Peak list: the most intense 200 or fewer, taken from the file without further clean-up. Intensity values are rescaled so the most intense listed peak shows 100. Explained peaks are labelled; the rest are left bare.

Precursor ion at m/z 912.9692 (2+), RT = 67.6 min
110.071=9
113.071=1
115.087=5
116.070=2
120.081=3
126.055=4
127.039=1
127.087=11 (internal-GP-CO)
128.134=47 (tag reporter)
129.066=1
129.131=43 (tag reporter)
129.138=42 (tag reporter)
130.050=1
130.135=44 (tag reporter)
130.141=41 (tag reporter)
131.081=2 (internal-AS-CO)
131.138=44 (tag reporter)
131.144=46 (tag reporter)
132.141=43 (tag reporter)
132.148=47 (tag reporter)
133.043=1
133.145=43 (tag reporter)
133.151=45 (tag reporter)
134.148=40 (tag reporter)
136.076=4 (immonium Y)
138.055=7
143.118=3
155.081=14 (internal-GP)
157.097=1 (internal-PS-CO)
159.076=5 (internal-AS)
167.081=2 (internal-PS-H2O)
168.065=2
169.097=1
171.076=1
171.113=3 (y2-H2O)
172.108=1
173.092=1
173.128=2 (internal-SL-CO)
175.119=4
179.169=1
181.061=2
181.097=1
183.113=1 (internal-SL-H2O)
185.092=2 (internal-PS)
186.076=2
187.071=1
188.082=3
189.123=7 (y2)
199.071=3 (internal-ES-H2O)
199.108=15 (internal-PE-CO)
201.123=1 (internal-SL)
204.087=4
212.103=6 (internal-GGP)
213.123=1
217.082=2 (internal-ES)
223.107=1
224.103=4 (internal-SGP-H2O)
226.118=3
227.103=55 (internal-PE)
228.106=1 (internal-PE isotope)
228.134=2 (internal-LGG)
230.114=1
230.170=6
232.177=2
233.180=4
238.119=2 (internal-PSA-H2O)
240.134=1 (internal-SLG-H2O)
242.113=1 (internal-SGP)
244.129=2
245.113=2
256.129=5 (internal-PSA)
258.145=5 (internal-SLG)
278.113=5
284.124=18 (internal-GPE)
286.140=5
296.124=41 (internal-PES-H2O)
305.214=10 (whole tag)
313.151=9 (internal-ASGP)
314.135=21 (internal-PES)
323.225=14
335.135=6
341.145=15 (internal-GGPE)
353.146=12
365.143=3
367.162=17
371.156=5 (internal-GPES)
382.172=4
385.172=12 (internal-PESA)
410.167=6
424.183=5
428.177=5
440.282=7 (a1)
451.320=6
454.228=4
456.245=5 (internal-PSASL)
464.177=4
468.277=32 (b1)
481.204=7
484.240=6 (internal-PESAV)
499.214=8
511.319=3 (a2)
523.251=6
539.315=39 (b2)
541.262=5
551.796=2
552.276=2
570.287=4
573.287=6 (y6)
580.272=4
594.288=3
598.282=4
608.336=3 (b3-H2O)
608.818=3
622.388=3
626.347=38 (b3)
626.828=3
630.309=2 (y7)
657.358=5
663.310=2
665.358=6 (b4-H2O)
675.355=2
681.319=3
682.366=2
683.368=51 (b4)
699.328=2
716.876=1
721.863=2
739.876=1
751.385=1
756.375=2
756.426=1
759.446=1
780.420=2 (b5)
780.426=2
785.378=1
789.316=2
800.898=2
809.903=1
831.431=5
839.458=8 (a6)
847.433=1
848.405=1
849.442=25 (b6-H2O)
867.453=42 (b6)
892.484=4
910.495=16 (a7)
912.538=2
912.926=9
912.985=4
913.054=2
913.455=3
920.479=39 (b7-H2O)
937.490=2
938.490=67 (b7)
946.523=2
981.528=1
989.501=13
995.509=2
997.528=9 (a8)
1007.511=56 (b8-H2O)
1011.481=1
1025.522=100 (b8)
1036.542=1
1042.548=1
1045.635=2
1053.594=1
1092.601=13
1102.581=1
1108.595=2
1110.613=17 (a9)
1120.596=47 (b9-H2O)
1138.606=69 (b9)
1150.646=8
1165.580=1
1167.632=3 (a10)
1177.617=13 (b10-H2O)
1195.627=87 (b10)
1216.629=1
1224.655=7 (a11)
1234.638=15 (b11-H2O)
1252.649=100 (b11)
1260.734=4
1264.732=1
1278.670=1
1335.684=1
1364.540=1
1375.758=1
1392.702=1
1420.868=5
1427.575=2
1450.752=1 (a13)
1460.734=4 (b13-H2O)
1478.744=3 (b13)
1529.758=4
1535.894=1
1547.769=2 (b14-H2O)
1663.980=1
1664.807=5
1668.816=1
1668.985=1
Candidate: (tmtpro)-YASGPSASLGGPESAVA
Confidence in the match: high
Formula: C73[13C]7H126N18[15N]2O28; Theoretical neutral mass: 1823.9226 Da; Precursor mass error: +0.7 ppm; Organism: Rattus norvegicus; Precursor neutral mass: 1823.924 Da; Residues the ladder does not order: P12-E13, S14-A15, V16-A17

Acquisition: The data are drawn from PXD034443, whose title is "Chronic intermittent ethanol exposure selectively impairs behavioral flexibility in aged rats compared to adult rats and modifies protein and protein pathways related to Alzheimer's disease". The sample originates from Rattus norvegicus. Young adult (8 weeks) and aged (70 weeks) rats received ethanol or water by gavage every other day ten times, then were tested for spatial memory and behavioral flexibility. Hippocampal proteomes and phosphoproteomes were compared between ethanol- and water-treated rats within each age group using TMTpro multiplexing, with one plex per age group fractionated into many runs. The protease used was trypsin. The peptides were measured on Q Exactive HF.